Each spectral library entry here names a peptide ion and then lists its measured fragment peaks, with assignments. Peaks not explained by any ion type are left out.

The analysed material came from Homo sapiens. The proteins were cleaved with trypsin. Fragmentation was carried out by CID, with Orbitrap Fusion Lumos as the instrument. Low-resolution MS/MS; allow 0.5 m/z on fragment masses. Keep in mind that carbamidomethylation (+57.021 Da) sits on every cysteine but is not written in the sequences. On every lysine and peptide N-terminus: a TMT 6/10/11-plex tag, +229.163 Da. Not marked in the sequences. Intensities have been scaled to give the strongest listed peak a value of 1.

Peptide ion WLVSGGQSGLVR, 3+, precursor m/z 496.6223
266.21[0.070] (y5^2+)|330.19[0.144] (y6^2+)|358.83[0.244] (y7^2+)|415.31[0.276] (b6^2+)|479.32[0.211] (b7^2+)|490.87[0.724] (p-H2O^3+)|523.03[0.080] (b8^2+)|531.37[0.510] (y5)|659.40[1.000] (y6)|660.37[0.108] (y6 isotope)|
699.39[0.218] (y7-NH3)|700.36[0.069] (y7-NH3 isotope)|716.45[0.552] (y7)|717.37[0.060] (y7 isotope)|772.53[0.225] (b5)|829.58[0.113] (b6)
Posterior probability: 0.99